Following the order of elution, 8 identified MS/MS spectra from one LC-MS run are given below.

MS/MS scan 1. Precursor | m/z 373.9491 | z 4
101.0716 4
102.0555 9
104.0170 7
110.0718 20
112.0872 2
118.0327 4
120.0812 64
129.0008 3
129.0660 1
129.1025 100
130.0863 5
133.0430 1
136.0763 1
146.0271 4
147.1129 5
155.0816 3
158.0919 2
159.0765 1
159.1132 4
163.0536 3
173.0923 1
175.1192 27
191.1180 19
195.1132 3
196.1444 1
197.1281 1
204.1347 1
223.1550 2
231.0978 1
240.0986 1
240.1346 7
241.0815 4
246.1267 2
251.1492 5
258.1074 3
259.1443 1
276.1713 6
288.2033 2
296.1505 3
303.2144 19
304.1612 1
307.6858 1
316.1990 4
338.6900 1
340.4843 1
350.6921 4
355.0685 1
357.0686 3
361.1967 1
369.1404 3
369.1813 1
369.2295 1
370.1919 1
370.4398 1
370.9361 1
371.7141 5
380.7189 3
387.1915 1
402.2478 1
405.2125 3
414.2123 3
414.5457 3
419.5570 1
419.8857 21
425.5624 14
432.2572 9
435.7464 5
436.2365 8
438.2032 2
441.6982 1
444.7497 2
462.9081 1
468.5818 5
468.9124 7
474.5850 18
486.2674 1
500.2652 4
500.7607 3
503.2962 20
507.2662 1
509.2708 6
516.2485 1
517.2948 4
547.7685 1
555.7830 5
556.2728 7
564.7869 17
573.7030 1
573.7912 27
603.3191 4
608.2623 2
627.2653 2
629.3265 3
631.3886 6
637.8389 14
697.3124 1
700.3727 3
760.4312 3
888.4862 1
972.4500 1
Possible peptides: {"AFKEEQEKAEKR": "high, 99%"}
Source protein: Cilia- and flagella- associated protein 210 (CFAP210, Q0VFZ6)
Protein positions: 196-207
Measured neutral mass: 1491.767 Da
Order not shown by the fragments: none
Peak annotations: [(120.0812, "Imm-F"), (573.7912, "y9 2+"), (175.1192, "y1"), (503.2962, "y4"), (191.1180, "a2"), (303.2144, "y2"), (474.5850, "y11 3+"), (564.7869, "y9-H2O 2+"), (425.5624, "y10 3+"), (637.8389, "y10 2+"), (102.0555, "Imm-E"), (432.2572, "y3"), (436.2365, "y7-NH3 2+"), (631.3886, "y5"), (509.2708, "y8 2+"), (276.1713, "internal-FK"), (371.7141, "y6-H2O 2+"), (435.7464, "y7-H2O 2+"), (500.2652, "y8-H2O 2+"), (101.0716, "Imm-Q"), (316.1990, "y5 2+"), (760.4312, "y6"), (380.7189, "y6 2+"), (629.3265, "y10-NH3 2+"), (500.7607, "y8-NH3 2+"), (405.2125, "internal-FKE"), (258.1074, "internal-EQ"), (444.7497, "y7 2+"), (112.0872, "Imm-R-NH3"), (158.0919, "y1-NH3"), (888.4862, "y7"), (240.0986, "internal-EQ-H2O"), (486.2674, "y4-NH3"), (307.6858, "y5-NH3 2+")]

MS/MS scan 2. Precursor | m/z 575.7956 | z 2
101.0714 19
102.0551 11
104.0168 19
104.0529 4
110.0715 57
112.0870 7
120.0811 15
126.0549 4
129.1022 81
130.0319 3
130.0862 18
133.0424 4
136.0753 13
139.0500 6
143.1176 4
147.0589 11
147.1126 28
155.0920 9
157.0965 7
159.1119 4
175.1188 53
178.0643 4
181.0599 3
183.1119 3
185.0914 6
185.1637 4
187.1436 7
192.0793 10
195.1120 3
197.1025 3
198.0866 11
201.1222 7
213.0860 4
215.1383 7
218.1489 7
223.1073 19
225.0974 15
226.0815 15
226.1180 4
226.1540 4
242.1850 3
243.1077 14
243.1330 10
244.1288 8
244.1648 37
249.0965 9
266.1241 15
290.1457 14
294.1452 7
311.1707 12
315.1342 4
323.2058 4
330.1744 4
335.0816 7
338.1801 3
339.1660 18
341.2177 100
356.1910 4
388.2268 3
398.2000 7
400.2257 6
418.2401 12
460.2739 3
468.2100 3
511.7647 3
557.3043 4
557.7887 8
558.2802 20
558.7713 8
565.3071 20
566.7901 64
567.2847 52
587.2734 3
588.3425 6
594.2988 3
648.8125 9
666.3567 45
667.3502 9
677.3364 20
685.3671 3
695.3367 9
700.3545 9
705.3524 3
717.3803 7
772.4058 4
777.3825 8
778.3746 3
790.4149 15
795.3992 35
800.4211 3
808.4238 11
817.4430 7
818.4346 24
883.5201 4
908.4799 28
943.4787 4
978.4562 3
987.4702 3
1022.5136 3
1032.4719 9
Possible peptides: {"QNLETFKDR": "high, 99%"}
Source protein: Coiled-coil domain-containing protein 150 (CCDC150, Q8NCX0)
Protein positions: 804-812
Measured neutral mass: 1149.577 Da
Order not shown by the fragments: none
Peak annotations: [(566.7901, "parent-H2O 2+"), (175.1188, "y1"), (567.2847, "parent-NH3 2+"), (666.3567, "y5"), (795.3992, "y6"), (908.4799, "y7"), (565.3071, "y4"), (101.0714, "a1"), (339.1660, "b3-NH3"), (225.0974, "b2-H2O"), (226.0815, "b2-NH3"), (120.0811, "Imm-F"), (290.1457, "y2"), (243.1077, "b2"), (418.2401, "y3"), (102.0551, "Imm-E"), (777.3825, "y6-H2O"), (398.2000, "y6 2+"), (112.0870, "Imm-R-NH3"), (400.2257, "y3-H2O"), (356.1910, "b3"), (511.7647, "y8 2+"), (1022.5136, "y8"), (338.1801, "b3-H2O"), (468.2100, "b4-NH3"), (778.3746, "y6-NH3")]

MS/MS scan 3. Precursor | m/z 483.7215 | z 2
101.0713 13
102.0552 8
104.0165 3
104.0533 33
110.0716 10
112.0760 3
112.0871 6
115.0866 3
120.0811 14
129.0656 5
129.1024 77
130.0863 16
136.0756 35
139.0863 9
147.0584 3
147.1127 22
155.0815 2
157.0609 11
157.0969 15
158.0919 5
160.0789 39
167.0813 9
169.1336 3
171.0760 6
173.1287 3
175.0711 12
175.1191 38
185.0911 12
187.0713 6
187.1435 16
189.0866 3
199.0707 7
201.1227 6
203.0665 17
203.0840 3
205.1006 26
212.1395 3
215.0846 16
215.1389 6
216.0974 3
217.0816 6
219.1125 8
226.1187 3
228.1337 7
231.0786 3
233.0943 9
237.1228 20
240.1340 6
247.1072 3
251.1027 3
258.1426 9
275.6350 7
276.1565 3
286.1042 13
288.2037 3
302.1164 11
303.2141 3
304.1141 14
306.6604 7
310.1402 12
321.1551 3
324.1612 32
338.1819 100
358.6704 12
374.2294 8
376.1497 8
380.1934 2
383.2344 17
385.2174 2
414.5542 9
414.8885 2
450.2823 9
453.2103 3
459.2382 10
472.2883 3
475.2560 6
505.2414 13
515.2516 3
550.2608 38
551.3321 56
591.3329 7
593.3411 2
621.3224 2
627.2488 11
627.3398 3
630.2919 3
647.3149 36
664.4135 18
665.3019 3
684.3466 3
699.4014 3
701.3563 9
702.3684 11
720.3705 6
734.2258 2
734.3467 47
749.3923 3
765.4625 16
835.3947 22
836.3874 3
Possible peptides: {"MTSPPDYR": "high, 99%"}
Source protein: Transketolase-like protein 1 (TKTL1, P51854)
Protein positions: 277-284
Measured neutral mass: 965.428 Da
Order not shown by the fragments: none
Peak annotations: [(338.1819, "y2"), (734.3467, "y6"), (175.1191, "y1"), (550.2608, "y4"), (647.3149, "y5"), (136.0756, "Imm-Y"), (104.0533, "Imm-M"), (324.1612, "y5 2+"), (205.1006, "a2"), (835.3947, "y7"), (215.0846, "b2-H2O"), (358.6704, "y6-H2O 2+"), (310.1402, "internal-PPD"), (302.1164, "b3-H2O"), (233.0943, "b2"), (376.1497, "internal-PDY"), (275.6350, "y4 2+"), (112.0871, "Imm-R-NH3"), (158.0919, "y1-NH3"), (453.2103, "y3"), (630.2919, "y5-NH3"), (321.1551, "y2-NH3")]

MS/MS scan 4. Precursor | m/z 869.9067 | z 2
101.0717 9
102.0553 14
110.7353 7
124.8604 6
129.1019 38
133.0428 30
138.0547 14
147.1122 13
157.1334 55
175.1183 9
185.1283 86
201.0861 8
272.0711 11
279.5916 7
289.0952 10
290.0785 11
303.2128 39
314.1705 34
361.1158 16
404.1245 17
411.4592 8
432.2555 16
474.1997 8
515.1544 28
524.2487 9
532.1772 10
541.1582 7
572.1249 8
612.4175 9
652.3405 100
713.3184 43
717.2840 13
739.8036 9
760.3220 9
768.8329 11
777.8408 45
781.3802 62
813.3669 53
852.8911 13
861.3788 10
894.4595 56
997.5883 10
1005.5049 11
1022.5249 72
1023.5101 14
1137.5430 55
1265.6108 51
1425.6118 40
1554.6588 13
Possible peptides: {"LAEC(+57.02)QDQLQ(+0.98)GYERK": "high, 99%"}
Source protein: Outer dense fiber protein 2 (ODF2, Q5BJF6)
Protein positions: 610-623
Measured neutral mass: 1737.799 Da
Order not shown by the fragments: G10-Y11
Peak annotations: [(652.3405, "y5"), (185.1283, "b2"), (1022.5249, "y8"), (781.3802, "y6"), (894.4595, "y7"), (1137.5430, "y9"), (157.1334, "a2"), (813.3669, "y13 2+"), (1265.6108, "y10"), (777.8408, "y12 2+"), (713.3184, "y11 2+"), (303.2128, "y2"), (129.1019, "y1-H2O"), (314.1705, "b3"), (133.0428, "Imm-C(cam)"), (404.1245, "internal-C(+57.02)QD"), (432.2555, "y3"), (361.1158, "internal-AEC(+57.02)"), (102.0553, "Imm-E"), (147.1122, "y1"), (717.2840, "b6"), (1554.6588, "y12"), (768.8329, "y12-H2O 2+"), (290.0785, "internal-EC(+57.02)"), (1005.5049, "y8-NH3"), (272.0711, "internal-EC(+57.02)-H2O"), (289.0952, "internal-C(+57.02)Q"), (532.1772, "internal-C(+57.02)QDQ"), (861.3788, "parent-NH3 2+"), (101.0717, "Imm-Q"), (474.1997, "b4"), (201.0861, "internal-AE")]

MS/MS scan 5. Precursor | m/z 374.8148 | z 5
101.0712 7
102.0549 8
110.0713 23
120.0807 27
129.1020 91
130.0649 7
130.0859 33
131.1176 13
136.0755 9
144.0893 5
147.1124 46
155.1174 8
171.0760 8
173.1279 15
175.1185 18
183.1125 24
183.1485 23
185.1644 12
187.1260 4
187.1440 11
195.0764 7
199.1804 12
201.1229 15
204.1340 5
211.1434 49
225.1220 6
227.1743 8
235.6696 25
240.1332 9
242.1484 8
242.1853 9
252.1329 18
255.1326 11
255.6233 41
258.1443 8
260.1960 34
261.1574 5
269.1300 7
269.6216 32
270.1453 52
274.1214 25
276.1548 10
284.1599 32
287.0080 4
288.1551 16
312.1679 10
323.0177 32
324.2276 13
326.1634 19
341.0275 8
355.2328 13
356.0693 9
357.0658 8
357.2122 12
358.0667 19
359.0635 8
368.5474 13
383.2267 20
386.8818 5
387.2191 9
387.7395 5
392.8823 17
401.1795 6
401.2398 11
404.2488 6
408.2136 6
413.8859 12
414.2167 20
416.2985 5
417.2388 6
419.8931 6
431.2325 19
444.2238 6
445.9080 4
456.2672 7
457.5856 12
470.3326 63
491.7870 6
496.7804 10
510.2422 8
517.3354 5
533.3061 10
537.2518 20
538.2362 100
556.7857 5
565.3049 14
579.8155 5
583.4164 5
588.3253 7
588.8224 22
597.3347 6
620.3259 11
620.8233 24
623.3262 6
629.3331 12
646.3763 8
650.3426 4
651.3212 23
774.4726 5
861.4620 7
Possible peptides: {"LSSLVIQM(+15.99)AHKEIKEK": "high, 99%"}
Source protein: A-kinase anchor protein 4 (AKAP4, Q5JQC9)
Protein positions: 224-239
Measured neutral mass: 1869.038 Da
Order not shown by the fragments: L1-S2
Peak annotations: [(129.1020, "y1-H2O"), (270.1453, "b3-H2O"), (147.1124, "y1"), (130.0859, "y1-NH3"), (183.1125, "b2-H2O"), (620.8233, "y10-NH3 2+"), (110.0713, "Imm-H"), (383.2267, "b4-H2O"), (288.1551, "b3"), (201.1229, "b2"), (173.1279, "a2"), (565.3049, "y9 2+"), (457.5856, "y11 3+"), (629.3331, "y10 2+"), (620.3259, "y10-H2O 2+"), (401.2398, "b4"), (276.1548, "y2"), (533.3061, "y9-CH4SO 2+"), (387.2191, "y3-NH3"), (258.1443, "y2-H2O"), (102.0549, "Imm-E"), (646.3763, "y5"), (101.0712, "Imm-Q"), (456.2672, "y7 2+"), (491.7870, "y8 2+"), (419.8931, "y10 3+"), (404.2488, "y3"), (597.3347, "y10-CH4SO 2+"), (517.3354, "y4"), (387.7395, "y6 2+"), (774.4726, "y6"), (556.7857, "y9-NH3 2+")]

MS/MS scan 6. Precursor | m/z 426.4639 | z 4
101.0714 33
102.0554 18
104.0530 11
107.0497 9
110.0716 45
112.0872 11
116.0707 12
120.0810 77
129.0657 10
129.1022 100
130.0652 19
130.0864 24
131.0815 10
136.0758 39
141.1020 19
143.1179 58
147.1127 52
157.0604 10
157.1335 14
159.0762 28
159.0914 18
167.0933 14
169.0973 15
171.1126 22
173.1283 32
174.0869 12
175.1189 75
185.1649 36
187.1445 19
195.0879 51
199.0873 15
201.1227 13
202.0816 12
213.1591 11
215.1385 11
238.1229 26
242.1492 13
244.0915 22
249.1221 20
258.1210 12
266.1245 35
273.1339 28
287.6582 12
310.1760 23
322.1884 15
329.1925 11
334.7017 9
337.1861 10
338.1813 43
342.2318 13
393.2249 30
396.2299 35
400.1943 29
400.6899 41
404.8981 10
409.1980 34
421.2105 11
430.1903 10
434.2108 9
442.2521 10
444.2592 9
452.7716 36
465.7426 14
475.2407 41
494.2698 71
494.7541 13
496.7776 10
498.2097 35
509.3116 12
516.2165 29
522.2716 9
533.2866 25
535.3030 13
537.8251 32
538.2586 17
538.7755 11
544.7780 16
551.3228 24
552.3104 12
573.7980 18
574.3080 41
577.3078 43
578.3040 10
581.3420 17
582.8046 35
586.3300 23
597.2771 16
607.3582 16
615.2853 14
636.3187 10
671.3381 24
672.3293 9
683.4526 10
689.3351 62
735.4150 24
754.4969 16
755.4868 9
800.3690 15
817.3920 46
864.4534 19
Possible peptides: {"GHAYSVTGLQDVHYR": "high, 99%"}
Source protein: Calpain-11 (CAPN11, Q9UMQ6)
Protein positions: 295-309
Measured neutral mass: 1701.826 Da
Order not shown by the fragments: G1-H2, Y4-S5, T7-G8
Peak annotations: [(175.1189, "y1"), (689.3351, "y5"), (195.0879, "b2"), (817.3920, "y6"), (110.0716, "Imm-H"), (338.1813, "y2"), (475.2407, "y3"), (574.3080, "y4"), (400.6899, "y6-NH3 2+"), (136.0758, "Imm-Y"), (266.1245, "b3"), (498.2097, "b5-H2O"), (409.1980, "y6 2+"), (101.0714, "Imm-Q"), (516.2165, "b5"), (400.1943, "y6-H2O 2+"), (273.1339, "y6 3+"), (238.1229, "y3 2+"), (597.2771, "b6-H2O"), (544.7780, "y9 2+"), (800.3690, "y6-NH3"), (167.0933, "a2"), (615.2853, "b6"), (465.7426, "y7 2+"), (287.6582, "y4 2+"), (421.2105, "internal-AYSV"), (112.0872, "Imm-R-NH3")]

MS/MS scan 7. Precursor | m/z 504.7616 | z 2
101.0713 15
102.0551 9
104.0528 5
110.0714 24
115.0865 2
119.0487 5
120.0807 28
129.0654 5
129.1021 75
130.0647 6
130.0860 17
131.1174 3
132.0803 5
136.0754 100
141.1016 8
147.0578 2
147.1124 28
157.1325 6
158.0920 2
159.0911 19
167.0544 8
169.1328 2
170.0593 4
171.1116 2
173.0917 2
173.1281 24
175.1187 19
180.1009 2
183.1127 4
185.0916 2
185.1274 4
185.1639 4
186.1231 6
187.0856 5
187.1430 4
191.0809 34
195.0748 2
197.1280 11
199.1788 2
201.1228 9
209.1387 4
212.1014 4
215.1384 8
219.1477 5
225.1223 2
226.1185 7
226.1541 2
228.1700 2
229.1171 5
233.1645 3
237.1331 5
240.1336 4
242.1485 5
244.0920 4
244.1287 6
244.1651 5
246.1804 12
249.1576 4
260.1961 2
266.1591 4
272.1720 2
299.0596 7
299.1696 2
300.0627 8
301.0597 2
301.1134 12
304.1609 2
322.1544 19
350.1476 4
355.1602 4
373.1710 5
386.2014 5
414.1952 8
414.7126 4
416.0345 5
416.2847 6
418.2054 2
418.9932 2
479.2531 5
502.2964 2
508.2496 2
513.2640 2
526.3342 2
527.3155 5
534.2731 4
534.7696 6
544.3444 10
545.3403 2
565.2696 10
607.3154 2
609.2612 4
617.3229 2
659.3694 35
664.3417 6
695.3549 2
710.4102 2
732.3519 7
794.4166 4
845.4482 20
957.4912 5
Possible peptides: {"YWDQGLVK": "high, 99%"}
Source protein: Protein disulfide-isomerase-like protein of the testis (PDILT, Q8N807)
Protein positions: 383-390
Measured neutral mass: 1007.509 Da
Order not shown by the fragments: G5-L6
Peak annotations: [(136.0754, "Imm-Y"), (129.1021, "y1-H2O"), (659.3694, "y6"), (147.1124, "y1"), (845.4482, "y7"), (322.1544, "a2"), (159.0911, "Imm-W"), (130.0860, "y1-NH3"), (101.0713, "Imm-Q"), (246.1804, "y2"), (301.1134, "internal-DQG"), (544.3444, "y5"), (414.1952, "internal-DQGL"), (416.2847, "y4"), (527.3155, "y5-NH3"), (350.1476, "b2"), (414.7126, "y7-NH3 2+"), (299.1696, "internal-QGL"), (228.1700, "y2-H2O")]

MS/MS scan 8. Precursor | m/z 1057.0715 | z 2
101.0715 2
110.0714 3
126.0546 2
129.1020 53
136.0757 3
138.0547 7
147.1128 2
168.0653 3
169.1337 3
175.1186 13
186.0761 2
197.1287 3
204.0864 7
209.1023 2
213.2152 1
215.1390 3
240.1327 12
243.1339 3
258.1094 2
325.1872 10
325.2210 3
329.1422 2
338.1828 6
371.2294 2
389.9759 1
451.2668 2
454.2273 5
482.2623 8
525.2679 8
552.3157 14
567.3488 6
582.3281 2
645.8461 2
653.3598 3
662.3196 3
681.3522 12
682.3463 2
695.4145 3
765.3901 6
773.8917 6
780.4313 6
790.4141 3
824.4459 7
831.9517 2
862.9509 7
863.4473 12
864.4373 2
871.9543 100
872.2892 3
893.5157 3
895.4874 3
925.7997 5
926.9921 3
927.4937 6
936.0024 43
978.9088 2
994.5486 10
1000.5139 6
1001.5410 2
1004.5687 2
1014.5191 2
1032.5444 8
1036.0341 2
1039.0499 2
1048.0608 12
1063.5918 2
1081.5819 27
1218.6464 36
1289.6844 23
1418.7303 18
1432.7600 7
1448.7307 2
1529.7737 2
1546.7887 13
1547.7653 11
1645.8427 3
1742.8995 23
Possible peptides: {"IEKPVQEAHSTLVETLYR": "high, 99%"}
Source protein: Serine/threonine-protein phosphatase with EF-hands 1 (PPEF1, O14829)
Protein positions: 549-566
Measured neutral mass: 2112.128 Da
Order not shown by the fragments: none
Peak annotations: [(871.9543, "y15 2+"), (936.0024, "y16 2+"), (1218.6464, "y10"), (1081.5819, "y9"), (1289.6844, "y11"), (1742.8995, "y15"), (1418.7303, "y12"), (552.3157, "y4"), (175.1186, "y1"), (1546.7887, "y13"), (863.4473, "y15-NH3 2+"), (1048.0608, "parent-H2O 2+"), (681.3522, "y5"), (325.1872, "internal-PVQ"), (994.5486, "y8"), (525.2679, "internal-PVQEA"), (1032.5444, "b9"), (824.4459, "b7"), (862.9509, "y15-H2O 2+"), (1432.7600, "b13"), (567.3488, "b5"), (780.4313, "y6"), (765.3901, "y13-NH3 2+"), (773.8917, "y13 2+"), (1000.5139, "y17 2+"), (338.1828, "y2"), (927.4937, "y16-NH3 2+"), (454.2273, "internal-PVQE"), (325.2210, "internal-KPV"), (895.4874, "b8"), (1645.8427, "y14"), (136.0757, "Imm-Y"), (169.1337, "internal-PV-CO"), (110.0714, "Imm-H"), (243.1339, "b2"), (197.1287, "internal-PV"), (695.4145, "b6"), (893.5157, "y7"), (215.1390, "a2"), (926.9921, "y16-H2O 2+"), (1529.7737, "y13-NH3"), (371.2294, "b3"), (1014.5191, "b9-H2O"), (258.1094, "internal-QE"), (831.9517, "b15 2+"), (1063.5918, "y9-H2O"), (329.1422, "internal-QEA"), (209.1023, "internal-AH"), (451.2668, "y3"), (101.0715, "Imm-Q")]

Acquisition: The sample derives from Homo sapiens. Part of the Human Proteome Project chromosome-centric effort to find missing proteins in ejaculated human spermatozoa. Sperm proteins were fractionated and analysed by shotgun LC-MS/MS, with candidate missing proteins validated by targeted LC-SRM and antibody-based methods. Digestion: trypsin. Acquired with HCD fragmentation.